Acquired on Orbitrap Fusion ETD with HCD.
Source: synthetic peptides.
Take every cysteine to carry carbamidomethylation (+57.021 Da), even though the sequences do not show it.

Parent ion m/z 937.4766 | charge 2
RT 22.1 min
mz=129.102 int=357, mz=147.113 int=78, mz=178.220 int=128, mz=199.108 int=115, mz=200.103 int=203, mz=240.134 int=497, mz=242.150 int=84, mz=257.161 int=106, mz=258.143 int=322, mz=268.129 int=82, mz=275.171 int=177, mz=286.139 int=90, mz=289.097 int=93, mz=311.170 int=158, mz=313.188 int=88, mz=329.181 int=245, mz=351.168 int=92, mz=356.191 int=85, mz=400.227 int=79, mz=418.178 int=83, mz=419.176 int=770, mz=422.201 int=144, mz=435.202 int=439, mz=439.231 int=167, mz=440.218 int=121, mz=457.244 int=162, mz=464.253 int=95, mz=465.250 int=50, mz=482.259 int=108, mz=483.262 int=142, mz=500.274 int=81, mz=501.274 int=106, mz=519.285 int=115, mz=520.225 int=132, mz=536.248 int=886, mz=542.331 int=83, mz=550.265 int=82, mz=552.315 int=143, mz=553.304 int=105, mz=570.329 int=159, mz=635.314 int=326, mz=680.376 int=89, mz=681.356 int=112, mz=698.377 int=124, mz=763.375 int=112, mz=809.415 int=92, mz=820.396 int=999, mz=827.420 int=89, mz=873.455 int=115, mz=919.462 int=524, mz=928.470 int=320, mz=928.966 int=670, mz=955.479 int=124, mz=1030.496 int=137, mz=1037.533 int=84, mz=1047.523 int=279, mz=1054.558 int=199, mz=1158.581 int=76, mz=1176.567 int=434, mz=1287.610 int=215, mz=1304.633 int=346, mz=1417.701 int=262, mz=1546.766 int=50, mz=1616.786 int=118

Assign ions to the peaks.
y1-H2O: 129.102
y1: 147.113
internal-AQ: 200.103
b2-H2O: 240.134
internal-QL: 242.150
y2-H2O: 257.161
b2: 258.143
y2: 275.171
internal-CQ: 289.097
b3-H2O: 311.170
internal-AQL: 313.188
b3: 329.181
y3-NH3: 418.178
y3: 435.202
b4-H2O: 439.231
b4-NH3: 440.218
b4: 457.244
y4: 536.248
a5: 542.331
b5-H2O: 552.315
b5-NH3: 553.304
b5: 570.329
y5: 635.314
b6-H2O: 680.376
b6-NH3: 681.356
b6: 698.377
y6: 763.375
b7-H2O: 809.415
y7: 820.396
b7: 827.420
y8: 919.462
p-H2O++: 928.470
p-NH3++: 928.966
b8: 955.479
y9-NH3: 1030.496
b9-NH3: 1037.533
y9: 1047.523
b9: 1054.558
y10: 1176.567
y11-NH3: 1287.610
y11: 1304.633
y12: 1417.701
y14: 1616.786

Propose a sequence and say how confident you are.
EKAQLQEQVGQVTCQK
Confidence in the match: high
Other contenders: none found

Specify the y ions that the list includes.
y1, y2, y3, y4, y5, y6, y7, y8, y9, y10, y11, y12 and y14.

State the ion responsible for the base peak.
mz=820.396; ion=y7; description=the last 7 residues (GQVTCQK), charge 1+